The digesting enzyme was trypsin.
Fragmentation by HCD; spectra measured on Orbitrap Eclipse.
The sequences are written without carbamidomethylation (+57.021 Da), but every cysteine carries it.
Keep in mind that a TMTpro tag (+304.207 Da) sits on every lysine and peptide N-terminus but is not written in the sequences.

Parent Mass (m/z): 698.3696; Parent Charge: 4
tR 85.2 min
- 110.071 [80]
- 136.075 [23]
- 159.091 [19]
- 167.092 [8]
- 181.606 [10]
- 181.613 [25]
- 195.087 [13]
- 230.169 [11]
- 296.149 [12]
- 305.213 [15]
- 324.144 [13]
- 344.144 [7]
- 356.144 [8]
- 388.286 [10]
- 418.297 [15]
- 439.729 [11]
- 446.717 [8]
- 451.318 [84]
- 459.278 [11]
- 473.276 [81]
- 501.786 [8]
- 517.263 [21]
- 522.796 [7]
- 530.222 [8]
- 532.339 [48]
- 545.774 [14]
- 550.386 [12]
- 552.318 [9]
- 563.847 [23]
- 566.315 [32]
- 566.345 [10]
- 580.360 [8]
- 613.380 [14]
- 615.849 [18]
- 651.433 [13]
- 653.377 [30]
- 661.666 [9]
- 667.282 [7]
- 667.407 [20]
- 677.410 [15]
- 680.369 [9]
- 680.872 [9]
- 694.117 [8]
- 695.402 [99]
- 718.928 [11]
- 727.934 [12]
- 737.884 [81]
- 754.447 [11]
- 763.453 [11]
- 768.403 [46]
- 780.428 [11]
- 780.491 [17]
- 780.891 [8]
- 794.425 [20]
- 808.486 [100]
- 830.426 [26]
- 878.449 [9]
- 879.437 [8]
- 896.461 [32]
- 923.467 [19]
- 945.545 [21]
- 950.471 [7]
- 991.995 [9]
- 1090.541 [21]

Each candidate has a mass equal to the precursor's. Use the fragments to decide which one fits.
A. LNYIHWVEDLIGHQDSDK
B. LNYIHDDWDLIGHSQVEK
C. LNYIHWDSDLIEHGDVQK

The answer is A, LNYIHWVEDLIGHQDSDK. The counts of b and y ions that match are 24 for A, 11 for B and 12 for C.

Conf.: 99%
Peak assignments:
* 451.318 = y1
* 566.345 = y2
* 653.377 = y3
* 768.403 = y4
* 896.461 = y5
* 517.263 = y6++
* 1090.541 = y7
* 545.774 = y7++
* 780.891 = y11++
* 830.426 = y12++
* 923.467 = y13++
* 991.995 = y14++
* 661.666 = y14+++
* 418.297 = b1
* 532.339 = b2
* 695.402 = b3
* 808.486 = b4
* 945.545 = b5
* 473.276 = b5++
* 566.315 = b6++
* 615.849 = b7++
* 680.369 = b8++
* 737.884 = b9++
* 794.425 = b10++
* 878.449 = y5-H2O
* 879.437 = y5-NH3
* 439.729 = y5-H2O++
* 667.407 = a3
* 780.491 = a4
* 694.117 = prec-NH3++++
* 167.092 = int(GH-CO)
* 195.087 = int(GH)
* 296.149 = int(HW-CO)
* 324.144 = int(HW)
* 344.144 = int(VED)
* 530.222 = int(WVED)
* 110.071 = immonium H
* 136.075 = immonium Y
* 159.091 = immonium W
* 305.213 = cleaved tag
* 680.872 = b8++ isotope